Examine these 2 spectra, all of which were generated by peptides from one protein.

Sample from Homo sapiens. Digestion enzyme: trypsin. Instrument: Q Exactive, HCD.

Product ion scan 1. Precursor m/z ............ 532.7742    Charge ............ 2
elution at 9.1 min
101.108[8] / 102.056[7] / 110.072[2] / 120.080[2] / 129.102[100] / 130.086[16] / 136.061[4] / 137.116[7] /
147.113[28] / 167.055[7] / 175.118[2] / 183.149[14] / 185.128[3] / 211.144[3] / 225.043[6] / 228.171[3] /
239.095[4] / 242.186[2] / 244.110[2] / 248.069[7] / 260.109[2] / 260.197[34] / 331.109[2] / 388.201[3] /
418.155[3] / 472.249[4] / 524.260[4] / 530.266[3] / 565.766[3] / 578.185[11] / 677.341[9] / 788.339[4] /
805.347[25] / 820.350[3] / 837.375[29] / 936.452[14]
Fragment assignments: 147.113: y1, 260.197: y2, 677.341: y6, 837.375: y7, 936.452: y8, 228.171: b2, 388.201: b3, 805.347: b7, 129.102: y1-H2O, 130.086: y1-NH3, 242.186: y2-H2O, 820.350: y7-NH3, 211.144: b2-NH3, 101.108: a1, 524.260: parent-NH3++, 248.069: int. C[Carbamidomethyl]S, 418.155: int. STND
Interpretation: KVC[Carbamidomethyl]STNDLK
Probability correct: 99%

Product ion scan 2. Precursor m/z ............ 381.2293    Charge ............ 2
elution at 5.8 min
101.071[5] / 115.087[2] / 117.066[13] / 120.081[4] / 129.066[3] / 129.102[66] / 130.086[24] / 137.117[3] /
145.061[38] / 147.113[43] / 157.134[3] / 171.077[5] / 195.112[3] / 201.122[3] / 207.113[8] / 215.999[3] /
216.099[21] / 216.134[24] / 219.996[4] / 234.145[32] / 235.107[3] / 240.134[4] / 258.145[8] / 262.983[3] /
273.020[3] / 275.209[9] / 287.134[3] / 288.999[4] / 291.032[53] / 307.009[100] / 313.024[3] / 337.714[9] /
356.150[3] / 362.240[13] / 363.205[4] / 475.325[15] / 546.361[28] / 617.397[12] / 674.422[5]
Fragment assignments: 147.113: y1, 275.209: y2, 362.240: y3, 475.325: y4, 546.361: y5, 617.397: y6, 674.422: y7, 337.714: y7++, 145.061: b2, 216.099: b3, 287.134: b4, 129.102: y1-H2O, 130.086: y1-NH3, 117.066: a2
Interpretation: SGAALSKK
Probability correct: 99%

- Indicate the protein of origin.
  Poly [ADP-ribose] polymerase 1 (PARP1, P09874).

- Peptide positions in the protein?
  KVCSTNDLK (254-262), SGAALSKK (499-506).

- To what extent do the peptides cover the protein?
  A total of 17 of 1014 residues (2%).